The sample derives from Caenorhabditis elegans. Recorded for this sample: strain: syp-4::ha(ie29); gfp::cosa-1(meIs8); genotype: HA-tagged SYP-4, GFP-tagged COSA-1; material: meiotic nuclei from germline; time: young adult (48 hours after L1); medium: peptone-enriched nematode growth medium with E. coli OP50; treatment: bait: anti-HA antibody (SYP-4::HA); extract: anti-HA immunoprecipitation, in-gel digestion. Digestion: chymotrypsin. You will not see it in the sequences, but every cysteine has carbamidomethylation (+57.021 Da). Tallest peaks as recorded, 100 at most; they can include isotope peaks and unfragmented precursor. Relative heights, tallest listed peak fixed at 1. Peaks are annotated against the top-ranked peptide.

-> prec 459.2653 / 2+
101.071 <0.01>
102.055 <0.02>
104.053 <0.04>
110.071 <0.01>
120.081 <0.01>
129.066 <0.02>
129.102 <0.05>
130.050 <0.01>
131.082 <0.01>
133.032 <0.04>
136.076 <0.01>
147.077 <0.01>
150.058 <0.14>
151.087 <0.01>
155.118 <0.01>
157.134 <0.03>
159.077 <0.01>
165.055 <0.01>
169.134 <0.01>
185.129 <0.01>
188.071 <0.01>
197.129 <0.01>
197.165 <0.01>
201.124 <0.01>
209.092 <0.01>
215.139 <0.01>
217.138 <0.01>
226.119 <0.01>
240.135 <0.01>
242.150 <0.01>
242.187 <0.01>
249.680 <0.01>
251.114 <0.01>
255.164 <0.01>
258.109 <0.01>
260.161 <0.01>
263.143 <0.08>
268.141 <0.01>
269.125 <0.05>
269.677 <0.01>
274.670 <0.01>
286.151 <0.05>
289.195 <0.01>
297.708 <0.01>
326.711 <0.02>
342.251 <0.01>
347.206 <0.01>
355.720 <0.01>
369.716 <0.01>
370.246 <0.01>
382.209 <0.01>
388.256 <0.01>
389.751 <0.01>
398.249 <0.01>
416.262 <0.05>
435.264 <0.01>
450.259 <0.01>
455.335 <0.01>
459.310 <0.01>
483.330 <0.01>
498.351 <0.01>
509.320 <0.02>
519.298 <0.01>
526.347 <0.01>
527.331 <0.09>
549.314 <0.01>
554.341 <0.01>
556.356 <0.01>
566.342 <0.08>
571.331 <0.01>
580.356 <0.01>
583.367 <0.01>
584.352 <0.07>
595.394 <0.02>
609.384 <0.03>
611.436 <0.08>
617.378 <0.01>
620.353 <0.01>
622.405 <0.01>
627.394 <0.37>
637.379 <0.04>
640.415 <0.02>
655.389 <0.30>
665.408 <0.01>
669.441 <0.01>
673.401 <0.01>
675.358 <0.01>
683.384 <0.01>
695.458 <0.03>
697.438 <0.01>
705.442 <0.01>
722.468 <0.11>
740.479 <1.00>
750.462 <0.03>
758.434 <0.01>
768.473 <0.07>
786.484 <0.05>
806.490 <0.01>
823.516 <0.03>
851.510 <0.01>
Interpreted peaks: [(150.058, "y1"), (263.143, "y2"), (519.298, "y5"), (286.151, "b2"), (527.331, "b4"), (584.352, "b5"), (655.389, "b6"), (768.473, "b7"), (268.141, "b2-H2O"), (269.125, "b2-NH3"), (382.209, "b3-NH3"), (509.320, "b4-H2O"), (255.164, "b4-H2O^2+"), (566.342, "b5-H2O"), (637.379, "b6-H2O"), (750.462, "b7-H2O"), (102.055, "a1"), (556.356, "a5"), (627.394, "a6"), (740.479, "a7"), (450.259, "p-H2O^2+"), (242.150, "internal-GAL"), (370.246, "internal-LKGA"), (104.053, "M immonium")]
Likeliest peptide: ERLKGALM, probability 99%
Modifications: none
Formula: C39H72N12O11S
Monoisotopic mass: 916.5164 Da
Precursor mass error: -0.4 ppm
Bond coverage: 6 of 7
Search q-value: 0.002
Protein: Matrin-type domain-containing protein (prp-9, Q22469)
Protein positions: 262-269
Species: Caenorhabditis elegans
Specificity: one end was not made by the enzyme
Stretches of unproven order: E1-R2